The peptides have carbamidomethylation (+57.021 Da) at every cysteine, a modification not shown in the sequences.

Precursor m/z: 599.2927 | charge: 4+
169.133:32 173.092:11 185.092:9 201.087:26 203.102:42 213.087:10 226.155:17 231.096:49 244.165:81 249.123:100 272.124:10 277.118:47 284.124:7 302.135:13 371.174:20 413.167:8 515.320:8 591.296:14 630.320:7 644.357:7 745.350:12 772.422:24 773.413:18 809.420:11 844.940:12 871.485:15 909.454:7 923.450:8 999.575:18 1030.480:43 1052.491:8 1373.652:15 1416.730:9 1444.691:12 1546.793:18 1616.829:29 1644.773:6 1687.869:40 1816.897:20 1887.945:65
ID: FETEAEAAEECKKVGAESALPK
ID confidence: firm
Mods: only the fixed ones; Molecular formula: C102H164N26O38S; Monoisotopic mass: 2393.1421 Da; Precursor error: -0.2 ppm; Matched intensity: 73%; Cleavages seen: 13 of 21; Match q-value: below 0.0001; Observed mass: 2393.142 Da; Stretches of unproven order: F1-E2, T3-E4, E10-K12, G15-A16, S18-L20, P21-K22
Labelled peaks:
- 244.165: y2
- 515.320: y5
- 644.357: y6
- 772.422: y8
- 871.485: y9
- 999.575: y10
- 1416.730: y13
- 773.413: y14(2+)
- 1616.829: y15
- 1687.869: y16
- 1816.897: y17
- 1887.945: y18
- 277.118: b2
- 226.155: y2-H2O
- 249.123: a2
- 173.092: internal-EA-CO
- 201.087: internal-EA
- 203.102: internal-ET-CO
- 213.087: internal-ET-H2O
- 231.096: internal-ET
- 272.124: internal-AEA
- 284.124: internal-TEA-H2O
- 302.135: internal-TEA

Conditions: Sample species: Sordaria macrospora. Experimental condition: strain: R19027 (wild type); genotype: wild type; genome: PRJNA391581; material: mycelium; time: 7 days; medium: BMM liquid medium; method: trypsin digestion, pH 8. The proteins had been digested by trypsin.